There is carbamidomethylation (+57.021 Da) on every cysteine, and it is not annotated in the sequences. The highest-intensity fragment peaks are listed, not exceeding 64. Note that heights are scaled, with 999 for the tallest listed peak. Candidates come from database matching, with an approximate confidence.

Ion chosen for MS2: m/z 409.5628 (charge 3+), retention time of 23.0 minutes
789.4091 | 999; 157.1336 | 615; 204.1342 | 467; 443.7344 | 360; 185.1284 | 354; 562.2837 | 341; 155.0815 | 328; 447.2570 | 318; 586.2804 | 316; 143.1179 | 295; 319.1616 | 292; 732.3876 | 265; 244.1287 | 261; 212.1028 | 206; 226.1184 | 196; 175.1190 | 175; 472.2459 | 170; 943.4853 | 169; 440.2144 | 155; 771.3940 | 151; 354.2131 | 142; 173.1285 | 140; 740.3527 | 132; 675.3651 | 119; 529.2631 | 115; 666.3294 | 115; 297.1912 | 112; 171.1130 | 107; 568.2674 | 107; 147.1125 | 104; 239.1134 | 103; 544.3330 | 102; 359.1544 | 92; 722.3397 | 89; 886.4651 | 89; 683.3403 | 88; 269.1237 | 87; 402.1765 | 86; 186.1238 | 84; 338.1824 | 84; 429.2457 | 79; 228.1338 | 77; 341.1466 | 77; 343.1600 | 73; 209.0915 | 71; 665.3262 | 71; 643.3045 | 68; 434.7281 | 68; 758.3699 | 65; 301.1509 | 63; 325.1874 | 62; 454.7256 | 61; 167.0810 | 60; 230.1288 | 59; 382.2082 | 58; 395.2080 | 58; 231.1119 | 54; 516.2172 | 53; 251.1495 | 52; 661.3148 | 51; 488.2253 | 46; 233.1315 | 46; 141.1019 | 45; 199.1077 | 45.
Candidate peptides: {"LAVGPGGLDKDGK": 0.99}
Modified residues: none | Formula: C53H91N15O18 | Monoisotopic mass: 1225.6667 Da | Mass error: -0.1 ppm | Explained intensity: 69% | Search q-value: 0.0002 | Protein match: 10 kDa heat shock protein, mitochondrial (MMYC01_200916, A0A175WF15) | Location: 64-76 | Organism: Madurella mycetomatis | Precursor neutral mass: 1225.667 Da | Cleavage: one end was not made by the enzyme | Order not fixed by the main ion series: L1-A2
Ion assignments:
- y1 +K, 147.1125
- y2 +G, 204.1342
- y3 +D, 319.1616
- y4 +K, 447.2570
- y5 +D, 562.2837
- y6 +L, 675.3651
- y7 +G, 732.3876
- y8 +G, 789.4091
- y8++, 395.2080
- y9 +P, 886.4651
- y9++, 443.7344
- y10 +G, 943.4853
- y10++, 472.2459
- b2 +LA, 185.1284
- y2-H2O, 186.1238
- y3-H2O, 301.1509
- y4-H2O, 429.2457
- y8-H2O, 771.3940
- y9-H2O++, 434.7281
- a2, 157.1336
- int(AV-CO), 143.1179
- int(GP), 155.0815
- int(AV), 171.1130
- int(GPG), 212.1028
- int(AVG), 228.1338
- int(DK), 244.1287
- int(GPGG), 269.1237
- int(AVGP), 325.1874
- int(GGLD), 343.1600
- int(DKD), 359.1544
- int(PGGLD), 440.2144

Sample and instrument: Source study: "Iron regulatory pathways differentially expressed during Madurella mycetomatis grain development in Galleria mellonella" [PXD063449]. Organism: Madurella mycetomatis. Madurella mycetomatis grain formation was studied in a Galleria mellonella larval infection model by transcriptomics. Sample conditions: strain: MM55; material: mycelia; treatment: iron limitation; time: 7 days; medium: iron-deplete yeast nitrogen base with glucose and glutamine, pH 6.5; extract: SDS lysate, FASP tryptic digest. The peptides come from proteins digested with trypsin. The instrument in this experiment was Q Exactive; ions were fragmented by HCD.